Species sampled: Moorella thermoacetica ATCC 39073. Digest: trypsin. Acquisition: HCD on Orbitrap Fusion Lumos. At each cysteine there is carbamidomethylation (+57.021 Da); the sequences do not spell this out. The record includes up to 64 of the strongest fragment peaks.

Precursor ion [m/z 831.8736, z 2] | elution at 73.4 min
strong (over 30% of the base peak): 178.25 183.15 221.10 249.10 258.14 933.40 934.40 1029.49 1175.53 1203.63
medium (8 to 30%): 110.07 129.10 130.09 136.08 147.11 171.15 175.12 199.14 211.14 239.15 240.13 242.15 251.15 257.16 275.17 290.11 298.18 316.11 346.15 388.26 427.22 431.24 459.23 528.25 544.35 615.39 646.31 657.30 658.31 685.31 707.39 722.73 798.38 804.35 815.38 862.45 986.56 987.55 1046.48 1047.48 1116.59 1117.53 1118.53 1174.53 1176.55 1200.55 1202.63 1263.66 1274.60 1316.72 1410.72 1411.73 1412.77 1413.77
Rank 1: DEAFGNPSTVYSYGR (probable, 90%)
PTMs: none; Theoretical neutral mass: 1661.7322 Da; Bond coverage: 4 of 14; Precursor neutral mass: 1661.733 Da
Fragment assignments: {"Imm-Y": 136.08, "y1": 175.12, "b3": 316.11, "y9": 1029.49, "y11": 1200.55}